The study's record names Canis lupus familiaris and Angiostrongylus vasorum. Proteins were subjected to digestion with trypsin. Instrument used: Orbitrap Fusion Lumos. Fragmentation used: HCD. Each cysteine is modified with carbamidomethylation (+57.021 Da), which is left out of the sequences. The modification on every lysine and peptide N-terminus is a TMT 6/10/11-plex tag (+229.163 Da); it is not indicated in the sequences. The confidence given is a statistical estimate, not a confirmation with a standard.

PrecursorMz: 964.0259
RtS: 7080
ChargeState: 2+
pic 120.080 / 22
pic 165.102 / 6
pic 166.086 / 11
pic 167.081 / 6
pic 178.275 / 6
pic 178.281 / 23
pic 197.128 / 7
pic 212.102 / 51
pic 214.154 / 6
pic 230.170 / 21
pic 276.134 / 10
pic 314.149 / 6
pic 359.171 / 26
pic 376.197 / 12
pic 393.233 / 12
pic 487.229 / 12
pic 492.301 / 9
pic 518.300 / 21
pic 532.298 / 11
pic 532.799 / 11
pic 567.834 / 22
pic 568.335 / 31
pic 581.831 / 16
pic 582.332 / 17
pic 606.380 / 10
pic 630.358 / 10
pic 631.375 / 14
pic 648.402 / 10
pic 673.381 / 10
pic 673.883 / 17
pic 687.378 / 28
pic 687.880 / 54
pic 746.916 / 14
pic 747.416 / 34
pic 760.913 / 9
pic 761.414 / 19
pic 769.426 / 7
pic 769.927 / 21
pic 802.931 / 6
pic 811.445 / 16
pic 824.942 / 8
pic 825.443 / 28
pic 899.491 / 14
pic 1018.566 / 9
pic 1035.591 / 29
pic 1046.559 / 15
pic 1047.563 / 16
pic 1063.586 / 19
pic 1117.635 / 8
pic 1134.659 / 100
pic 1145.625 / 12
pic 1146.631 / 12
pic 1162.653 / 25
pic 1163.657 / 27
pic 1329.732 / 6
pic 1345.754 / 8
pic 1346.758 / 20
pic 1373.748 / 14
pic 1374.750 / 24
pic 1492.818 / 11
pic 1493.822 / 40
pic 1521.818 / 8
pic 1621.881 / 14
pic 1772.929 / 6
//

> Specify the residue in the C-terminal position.
The residue is phenylalanine (F).

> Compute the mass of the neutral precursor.
1926.037 Da = 2 × (m/z − 1.00728).

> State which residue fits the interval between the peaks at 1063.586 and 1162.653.
The match is valine (V): gap 99.067, residue mass 99.068.

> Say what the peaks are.
- imm. F, 120.080
- y1, 166.086
- internal-PGG, 212.102
- whole tag, 230.170
- internal-PNF, 359.171
- b1, 393.233
- internal-PNFQ, 487.229
- b2, 492.301
- b8++, 532.298
- b8++ M+1, 532.799
- b9++, 581.831
- b9++ M+1, 582.332
- b10++, 630.358
- b3-NH3, 631.375
- b3, 648.402
- b11++, 687.378
- b12++, 760.913
- b13++, 824.942
- b7-NH3, 899.491
- a8, 1035.591
- b8-NH3, 1046.559
- b8-NH3 M+1, 1047.563
- b8, 1063.586
- a9, 1134.659
- b9-NH3, 1145.625
- b9-NH3 M+1, 1146.631
- b9, 1162.653
- b9 M+1, 1163.657
- a11, 1345.754
- b11, 1373.748

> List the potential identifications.
YVRPGGGFVPNFQLF [0.99]

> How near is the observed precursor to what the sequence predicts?
Error in ppm: +0.9 (calculated m/z 964.0250).